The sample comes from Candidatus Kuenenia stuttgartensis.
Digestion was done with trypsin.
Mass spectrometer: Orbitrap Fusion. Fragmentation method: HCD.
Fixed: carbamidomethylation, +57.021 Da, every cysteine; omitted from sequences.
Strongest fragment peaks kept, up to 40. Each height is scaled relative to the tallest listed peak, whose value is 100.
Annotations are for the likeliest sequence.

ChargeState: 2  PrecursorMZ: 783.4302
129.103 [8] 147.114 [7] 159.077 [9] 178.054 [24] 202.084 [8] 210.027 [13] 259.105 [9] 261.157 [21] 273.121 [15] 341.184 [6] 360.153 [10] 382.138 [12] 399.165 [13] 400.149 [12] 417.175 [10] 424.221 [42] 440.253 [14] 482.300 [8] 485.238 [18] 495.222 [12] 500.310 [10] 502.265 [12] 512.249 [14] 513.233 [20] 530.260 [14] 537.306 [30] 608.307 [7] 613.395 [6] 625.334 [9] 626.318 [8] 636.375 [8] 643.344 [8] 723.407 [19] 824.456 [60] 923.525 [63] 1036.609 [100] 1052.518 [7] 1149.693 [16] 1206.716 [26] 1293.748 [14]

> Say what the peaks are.
147.114 -> y1 | 261.157 -> y2 | 424.221 -> y3 | 537.306 -> y4 | 636.375 -> y5 | 723.407 -> y6 | 824.456 -> y7 | 923.525 -> y8 | 1036.609 -> y9 | 1149.693 -> y10 | 1206.716 -> y11 | 1293.748 -> y12 | 159.077 -> b2 | 273.121 -> b3 | 360.153 -> b4 | 417.175 -> b5 | 530.260 -> b6 | 643.344 -> b7 | 129.103 -> y1-H2O | 399.165 -> b5-H2O | 400.149 -> b5-NH3 | 512.249 -> b6-H2O | 513.233 -> b6-NH3 | 625.334 -> b7-H2O | 626.318 -> b7-NH3 | 502.265 -> a6 | 202.084 -> int NS | 259.105 -> int GNS

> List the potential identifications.
TGNSGILVTSVIYNK, firm

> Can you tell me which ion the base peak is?
m/z 1036.609 is y9: the last 9 residues (LVTSVIYNK), charge 1+.

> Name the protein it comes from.
Diaminopimelate decarboxylase (lysa, Q1Q5N0, Kuenenia stuttgartiensis), residues 279 to 293.

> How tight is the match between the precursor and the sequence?
The theoretical m/z is 783.4303, which gives an error of -0.1 ppm.

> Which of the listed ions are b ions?
b2, b3, b4, b5, b6 and b7.